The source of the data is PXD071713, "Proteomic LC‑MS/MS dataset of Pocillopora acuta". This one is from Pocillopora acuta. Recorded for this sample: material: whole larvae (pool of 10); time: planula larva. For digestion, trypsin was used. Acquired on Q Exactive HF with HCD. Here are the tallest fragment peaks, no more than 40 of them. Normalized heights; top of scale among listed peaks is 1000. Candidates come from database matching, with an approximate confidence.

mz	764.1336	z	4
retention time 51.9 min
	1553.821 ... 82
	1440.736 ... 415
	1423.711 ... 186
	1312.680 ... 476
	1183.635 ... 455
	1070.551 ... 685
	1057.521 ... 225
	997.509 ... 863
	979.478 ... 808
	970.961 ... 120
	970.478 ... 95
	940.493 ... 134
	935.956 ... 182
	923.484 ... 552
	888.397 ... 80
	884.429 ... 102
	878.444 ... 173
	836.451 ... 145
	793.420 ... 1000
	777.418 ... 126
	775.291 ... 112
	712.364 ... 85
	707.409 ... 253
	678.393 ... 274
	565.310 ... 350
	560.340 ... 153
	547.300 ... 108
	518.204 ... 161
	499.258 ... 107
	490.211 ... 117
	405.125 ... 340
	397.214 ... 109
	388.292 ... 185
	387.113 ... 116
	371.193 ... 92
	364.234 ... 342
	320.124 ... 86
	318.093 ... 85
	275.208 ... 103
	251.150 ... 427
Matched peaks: {"275.208": "y2", "388.292": "y3", "560.340": "y5", "707.409": "y6", "836.451": "y7", "923.484": "y8", "1070.551": "y9", "1183.635": "y10", "1312.680": "y11", "1440.736": "y12", "1553.821": "y13", "777.418": "y13(2+)", "878.444": "y15(2+)", "979.478": "y17(2+)", "1057.521": "y19(2+)", "251.150": "b2", "364.234": "b3", "565.310": "b5", "678.393": "b6", "793.420": "b7", "397.214": "b7(2+)", "940.493": "b8", "997.509": "b9", "499.258": "b9(2+)", "1423.711": "y12-17", "712.364": "y12-17(2+)", "970.961": "y17-17(2+)", "547.300": "b5-18", "318.093": "internal DSD", "320.124": "internal DFG", "371.193": "internal IQE", "405.125": "internal SDSD"}
First choice: LHISNLDFGVSDSDIQELFSEFGDLKK (prob. 0.99)
Precursor error: +0.8 ppm
Share of listed intensity explained: 91%
Backbone bonds with an ion: 20 of 26
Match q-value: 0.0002
Measured neutral mass: 3052.505 Da